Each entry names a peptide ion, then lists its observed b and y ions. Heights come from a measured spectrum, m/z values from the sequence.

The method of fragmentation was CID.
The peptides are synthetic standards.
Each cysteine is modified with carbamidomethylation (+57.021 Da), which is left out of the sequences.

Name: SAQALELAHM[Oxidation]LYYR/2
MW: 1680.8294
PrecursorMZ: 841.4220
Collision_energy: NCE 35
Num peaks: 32
287.135 6 b3
338.182 15 y2
358.172 15 b4
461.243 1 b9 2+
471.256 13 b5
485.234 2 y7 2+
501.246 28 y3
534.761 1 b10 2+
591.303 1 b11 2+
600.299 21 b6
606.298 3 y9 2+
614.330 32 y4
662.840 13 y10 2+
698.358 34 y11 2+
713.383 17 b7
754.366 29 b13 2+
761.365 42 y5
762.387 36 y12 2+
784.420 22 b8
797.906 6 y13 2+
898.424 100 y6
921.479 31 b9
969.461 81 y7
1068.514 19 b10
1082.545 56 y8
1181.598 21 b11
1211.588 64 y9
1324.672 17 y10
1344.662 19 b12
1395.709 10 y11
1507.725 10 b13
1523.767 1 y12

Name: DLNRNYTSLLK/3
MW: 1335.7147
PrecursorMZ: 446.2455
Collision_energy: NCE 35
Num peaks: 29
147.113 2 y1
187.144 1 y3 2+
229.118 20 b2
250.135 3 b4 2+
260.197 2 y2
281.184 4 y5 2+
307.156 8 b5 2+
343.161 1 b3
362.716 4 y6 2+
373.281 4 y3
388.688 38 b6 2+
419.737 2 y7 2+
439.212 6 b7 2+
460.313 32 y4
482.728 1 b8 2+
497.788 5 y8 2+
499.262 2 b4
539.270 3 b9 2+
554.809 100 y9 2+
561.361 52 y5
595.812 3 b10 2+
611.351 2 y10 2+
613.305 6 b5
724.424 7 y6
776.369 2 b6
838.467 1 y7
877.416 1 b7
964.448 1 b8
1077.532 1 b9

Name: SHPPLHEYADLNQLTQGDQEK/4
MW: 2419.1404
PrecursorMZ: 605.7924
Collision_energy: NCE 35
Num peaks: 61
210.106 1 b4 2+
223.787 1 b6 3+
225.098 15 b2
260.124 1 y4 2+
266.648 1 b5 2+
266.801 1 b7 3+
276.155 1 y2
321.156 1 b8 3+
322.151 1 b3
335.177 2 b6 2+
352.664 4 y6 2+
383.177 1 b10 3+
399.698 2 b7 2+
403.188 12 y7 2+
404.214 8 y3
419.204 1 b4
420.872 2 b11 3+
458.886 10 b12 3+
459.730 8 y8 2+
481.230 2 b8 2+
501.572 54 b13 3+
516.749 2 b9 2+
519.241 6 y4
523.759 3 y9 2+
532.288 2 b5
539.267 68 b14 3+
572.950 72 b15 3+
574.262 15 b10 2+
576.262 29 y5
580.781 1 y10 2+
615.636 3 b16 3+
630.804 13 b11 2+
634.643 4 b17 3+
637.323 1 y11 2+
669.347 2 b6
672.985 4 b18 3+
687.826 12 b12 2+
700.340 1 y18 3+
704.321 29 y6
730.355 1 y13 2+
732.690 4 y19 3+
751.855 100 b13 2+
778.377 3 y20 3+
798.389 1 b7
805.369 59 y7
808.397 33 b14 2+
858.921 4 b15 2+
918.453 9 y8
922.950 1 b16 2+
944.937 1 y16 2+
951.461 1 b17 2+
961.453 1 b8
1001.479 1 y17 2+
1008.974 1 b18 2+
1046.511 1 y9
1073.003 1 b19 2+
1098.532 1 y19 2+
1147.517 1 b10
1167.062 1 y20 2+
1260.601 1 b11
1374.644 1 b12

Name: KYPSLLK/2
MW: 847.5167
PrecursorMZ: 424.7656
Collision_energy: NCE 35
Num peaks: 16
147.113 5 y1
238.629 1 b4 2+
260.197 2 y2
279.186 1 y5 2+
292.166 13 b2
295.171 1 b5 2+
351.713 1 b6 2+
360.718 1 y6 2+
373.281 1 y3
389.218 1 b3
460.313 1 y4
476.250 1 b4
557.366 100 y5
589.334 2 b5
702.419 11 b6
720.429 52 y6

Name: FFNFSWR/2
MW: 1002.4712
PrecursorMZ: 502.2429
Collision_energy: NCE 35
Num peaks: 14
175.119 2 y1
295.144 25 b2
298.153 1 y4 2+
355.174 2 y5 2+
361.198 6 y2
409.187 11 b3
428.709 2 y6 2+
448.230 20 y3
556.255 6 b4
595.299 29 y4
643.287 4 b5
709.342 100 y5
829.367 1 b6
856.410 6 y6

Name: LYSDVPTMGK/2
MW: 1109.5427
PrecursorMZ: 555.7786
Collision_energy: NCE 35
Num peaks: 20
204.134 1 y2
267.141 1 y5 2+
277.155 27 b2
316.675 1 y6 2+
335.175 1 y3
364.187 4 b3
374.189 1 y7 2+
436.222 1 y4
479.214 5 b4
499.237 3 y9 2+
533.275 30 y5
578.282 14 b5
632.344 8 y6
675.335 1 b6
747.371 9 y7
776.383 1 b7
834.403 100 y8
907.423 2 b8
964.444 1 b9
997.466 4 y9

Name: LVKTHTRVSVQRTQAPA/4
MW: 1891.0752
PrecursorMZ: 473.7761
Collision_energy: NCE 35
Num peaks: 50
171.131 1 b3 2+
187.108 6 y2
213.160 1 b2
227.475 1 b6 3+
258.145 1 y3
279.508 1 b7 3+
290.184 1 b5 2+
312.531 1 b8 3+
322.180 1 y6 2+
340.708 1 b6 2+
341.255 1 b3
341.542 1 b9 3+
374.565 1 b10 3+
386.203 1 y4
386.209 1 y7 2+
418.759 1 b7 2+
435.743 1 y8 2+
438.581 1 y12 3+
442.302 1 b4
468.293 1 b8 2+
469.284 1 b12 3+
479.259 1 y9 2+
484.267 1 y13 3+
487.251 1 y5
502.967 1 b13 3+
511.809 1 b9 2+
517.950 1 y14 3+
545.653 9 b14 3+
560.648 6 y15 3+
561.343 3 b10 2+
569.332 100 b15 3+
579.361 1 b5
593.671 3 y16 3+
601.683 1 b16 3+
625.372 1 b11 2+
643.352 1 y6
657.368 1 y12 2+
680.409 1 b6
703.423 1 b12 2+
725.897 1 y13 2+
753.947 1 b13 2+
771.411 1 y7
776.421 1 y14 2+
817.976 1 b14 2+
840.469 1 y15 2+
853.495 1 b15 2+
870.479 1 y8
902.021 1 b16 2+
1022.611 1 b9
1056.580 1 y10

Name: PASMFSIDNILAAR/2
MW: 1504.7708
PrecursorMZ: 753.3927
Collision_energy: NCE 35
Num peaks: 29
246.156 5 y2
256.129 8 b3
317.193 15 y3
386.719 1 y7 2+
387.170 8 b4
430.277 22 y4
443.261 1 y8 2+
486.777 1 y9 2+
534.238 20 b5
543.361 7 y5
560.311 3 y10 2+
621.270 9 b6
657.404 24 y6
669.348 2 y12 2+
704.866 2 y13 2+
734.354 9 b7
772.431 57 y7
849.381 13 b8
885.515 30 y8
963.424 3 b9
972.547 100 y9
1076.508 11 b10
1119.616 57 y10
1189.592 10 b11
1250.656 11 y11
1260.629 8 b12
1331.666 4 b13
1337.688 22 y12
1408.725 3 y13

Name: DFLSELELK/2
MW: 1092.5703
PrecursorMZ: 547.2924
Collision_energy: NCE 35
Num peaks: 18
260.197 6 y2
263.103 52 b2
316.187 1 y5 2+
359.703 1 y6 2+
376.187 29 b3
389.239 9 y3
416.245 6 y7 2+
463.219 8 b4
489.779 2 y8 2+
502.324 11 y4
592.261 3 b5
631.366 15 y5
705.345 6 b6
718.398 100 y6
831.482 91 y7
834.388 7 b7
947.472 7 b8
978.551 1 y8